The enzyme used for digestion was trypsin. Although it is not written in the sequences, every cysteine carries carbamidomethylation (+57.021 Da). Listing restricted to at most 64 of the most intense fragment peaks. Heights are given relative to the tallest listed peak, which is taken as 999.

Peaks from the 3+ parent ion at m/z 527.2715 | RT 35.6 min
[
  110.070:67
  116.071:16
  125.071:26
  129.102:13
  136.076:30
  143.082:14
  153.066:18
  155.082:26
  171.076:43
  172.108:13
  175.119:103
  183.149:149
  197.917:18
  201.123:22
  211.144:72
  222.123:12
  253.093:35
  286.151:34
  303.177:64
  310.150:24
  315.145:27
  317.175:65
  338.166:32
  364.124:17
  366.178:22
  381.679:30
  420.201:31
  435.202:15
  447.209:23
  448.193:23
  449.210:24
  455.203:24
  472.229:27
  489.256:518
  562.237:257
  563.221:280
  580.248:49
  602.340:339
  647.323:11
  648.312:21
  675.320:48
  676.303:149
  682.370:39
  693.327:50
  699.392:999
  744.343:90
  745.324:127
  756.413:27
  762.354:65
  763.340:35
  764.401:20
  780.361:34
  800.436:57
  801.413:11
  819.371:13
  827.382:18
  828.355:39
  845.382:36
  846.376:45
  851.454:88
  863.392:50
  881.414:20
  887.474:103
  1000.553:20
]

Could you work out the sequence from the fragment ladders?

The precursor has m/z 527.2715 and charge 3+, which gives a neutral mass of 1578.793 Da.

We read the y series from the C-terminus, starting from water plus a proton (19.018):
y1 175.119: +156.101 = R
y2 303.177: +128.058 = Q
y3 489.256: +186.079 = W
y4 602.340: +113.084 = L/I
y5 699.392: +97.052 = P
y6 800.436: +101.044 = T
y7 887.474: +87.038 = S
y8 1000.553: +113.079 = L/I
From the last y ion up to MH+: 579.25 = an unassigned stretch

Beginning at a proton (1.007), read the b ions from the N-terminus:
b? 580.248: +579.241 = an unassigned stretch
b? 693.327: +113.079 = L/I
b? 780.361: +87.034 = S
b? 881.414: +101.053 = T

Result: [579.241 Da]LSTPLWQR, incomplete where a mass is shown. I and L are not distinguished.

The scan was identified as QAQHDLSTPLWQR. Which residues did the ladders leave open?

579.241 Da is QAQHD, whose residues add up to 579.240.
The whole peptide comes to 1578.790 Da, against 1578.793 measured.

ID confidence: 99%
Peaks accounted for:
H immonium 110.070
a2 172.108
y1 175.119
internal PL-CO 183.149
internal LS 201.123
internal PL 211.144
internal HD 253.093
y2-NH3 286.151
y2 303.177
b3-H2O 310.150
internal WQ 315.145
b6-H2O²⁺ 338.166
internal HDL 366.178
b7-H2O²⁺ 381.679
b4-H2O 447.209
b4-NH3 448.193
y3-NH3 472.229
y3 489.256
b5-H2O 562.237
b5-NH3 563.221
b5 580.248
y4 602.340
b6-H2O 675.320
b6-NH3 676.303
y5-NH3 682.370
b6 693.327
y5 699.392
b7-H2O 762.354
b7-NH3 763.340
b7 780.361
y6 800.436
b8-H2O 863.392
b8 881.414
y7 887.474
y8 1000.553